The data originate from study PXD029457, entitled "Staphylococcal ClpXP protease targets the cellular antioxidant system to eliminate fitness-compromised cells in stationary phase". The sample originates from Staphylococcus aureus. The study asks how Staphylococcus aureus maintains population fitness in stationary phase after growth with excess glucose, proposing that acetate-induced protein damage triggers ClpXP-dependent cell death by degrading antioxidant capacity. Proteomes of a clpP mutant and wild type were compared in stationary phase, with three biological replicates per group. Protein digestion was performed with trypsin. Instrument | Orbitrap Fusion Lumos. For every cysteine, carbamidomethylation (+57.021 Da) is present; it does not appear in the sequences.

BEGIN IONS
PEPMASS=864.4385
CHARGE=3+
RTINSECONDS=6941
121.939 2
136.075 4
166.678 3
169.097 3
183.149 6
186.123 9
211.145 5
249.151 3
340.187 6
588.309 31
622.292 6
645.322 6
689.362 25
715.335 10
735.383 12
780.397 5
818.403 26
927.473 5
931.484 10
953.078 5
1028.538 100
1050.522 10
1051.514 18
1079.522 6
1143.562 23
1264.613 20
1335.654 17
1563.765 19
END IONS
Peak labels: 588.309 -> y6 | 689.362 -> y7 | 818.403 -> y8 | 931.484 -> y9 | 1028.538 -> y10 | 1143.562 -> y11 | 622.292 -> b6 | 735.383 -> b7 | 1050.522 -> b10 | 1264.613 -> b12 | 1335.654 -> b13 | 1563.765 -> b15 | 186.123 -> a2 | 183.149 -> int PL-CO | 211.145 -> int PL | 340.187 -> int PLE
ID: NVDGVHLSLDVDALDPLETPGTGTR
Estimated confidence: 0.70
Other candidates: NVDGVHLSLDVDAIDPLETPGTGTR (0.25)
I/L variants: identical fragment masses.